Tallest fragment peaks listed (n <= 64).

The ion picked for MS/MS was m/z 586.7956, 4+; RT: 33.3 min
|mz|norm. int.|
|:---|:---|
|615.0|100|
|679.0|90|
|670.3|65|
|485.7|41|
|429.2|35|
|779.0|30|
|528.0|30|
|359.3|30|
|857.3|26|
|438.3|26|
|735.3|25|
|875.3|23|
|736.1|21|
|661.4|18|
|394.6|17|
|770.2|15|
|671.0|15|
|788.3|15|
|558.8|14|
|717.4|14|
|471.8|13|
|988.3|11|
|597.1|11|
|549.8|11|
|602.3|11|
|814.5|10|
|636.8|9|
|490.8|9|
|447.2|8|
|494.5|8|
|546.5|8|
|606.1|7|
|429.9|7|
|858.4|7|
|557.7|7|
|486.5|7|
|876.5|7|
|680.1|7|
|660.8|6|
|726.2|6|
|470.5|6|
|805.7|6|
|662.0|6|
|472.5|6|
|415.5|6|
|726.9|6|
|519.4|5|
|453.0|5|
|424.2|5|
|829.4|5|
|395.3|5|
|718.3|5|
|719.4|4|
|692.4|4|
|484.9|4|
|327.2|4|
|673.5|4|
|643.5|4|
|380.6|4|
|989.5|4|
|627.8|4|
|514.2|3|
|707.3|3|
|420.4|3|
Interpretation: [+57.0215]-IRENM[+15.9949]ASLQSSPQHQELFR, probability 0.65; alternatively something else, probability 0.35
Neutral mass: 2343.153 Da
Peak assignments: [(327.2, "b2"), (359.3, "b5++"), (394.6, "b6++"), (438.3, "b7++ or b3-H2O"), (490.8, "y12+++"), (528.0, "y8++"), (549.8, "b9-H2O++"), (558.8, "b9++"), (602.3, "b10++"), (615.0, "y10++"), (636.8, "b11-H2O++"), (679.0, "y11++"), (692.4, "y5"), (717.4, "b5"), (718.3, "b5 iso1"), (735.3, "y12++"), (779.0, "y13++"), (788.3, "b6"), (814.5, "y14++"), (829.4, "y6"), (857.3, "b7-H2O"), (875.3, "b7"), (876.5, "b7 iso1"), (988.3, "b8"), (989.5, "b8 iso1")]

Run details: This sample is of Mus musculus origin. Conditions of this sample: material: heart ventricle lysate. Proteolytic enzyme: trypsin. Acquisition details: instrument LTQ Orbitrap Discovery, fragmentation CID. Fragment m/z values are accurate only to about 0.5.